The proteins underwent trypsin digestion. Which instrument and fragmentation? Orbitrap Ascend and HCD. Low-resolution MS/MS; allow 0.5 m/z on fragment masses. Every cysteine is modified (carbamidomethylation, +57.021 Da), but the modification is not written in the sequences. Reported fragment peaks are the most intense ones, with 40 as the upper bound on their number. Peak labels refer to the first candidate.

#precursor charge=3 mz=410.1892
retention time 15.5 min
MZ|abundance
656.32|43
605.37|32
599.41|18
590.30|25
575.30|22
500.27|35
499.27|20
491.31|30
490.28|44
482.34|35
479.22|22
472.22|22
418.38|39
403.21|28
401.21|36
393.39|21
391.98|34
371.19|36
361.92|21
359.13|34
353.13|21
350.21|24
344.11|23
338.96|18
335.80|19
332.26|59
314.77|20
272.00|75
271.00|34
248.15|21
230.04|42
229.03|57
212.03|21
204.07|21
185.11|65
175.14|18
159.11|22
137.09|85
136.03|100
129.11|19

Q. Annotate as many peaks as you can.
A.
- 185.11: y1+
- 332.26: y2+
- 490.28: y4+
- 371.19: y6++
- 500.27: y8++
- 359.13: b3+
- 605.37: y5+
- 403.21: y3+
- 472.22: y4-H2O+
- 212.03: b2-H2O+
- 248.15: y6+++

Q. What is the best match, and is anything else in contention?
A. {"DNEEK[Label:13C(6)15N(2)]DSAFR[Label:13C(6)15N(4)]": 0.99}

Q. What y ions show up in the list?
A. y1, y2, y3, y4, y5, y6 and y8.

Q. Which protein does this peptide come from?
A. Transportin-1 (TNPO1, Q92973), residues 814 to 823; it is shared, with other genes numbering 1.

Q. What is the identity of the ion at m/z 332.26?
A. The annotation at m/z 332.26 is y2+, which stands for the last 2 residues (FR), charge 1+.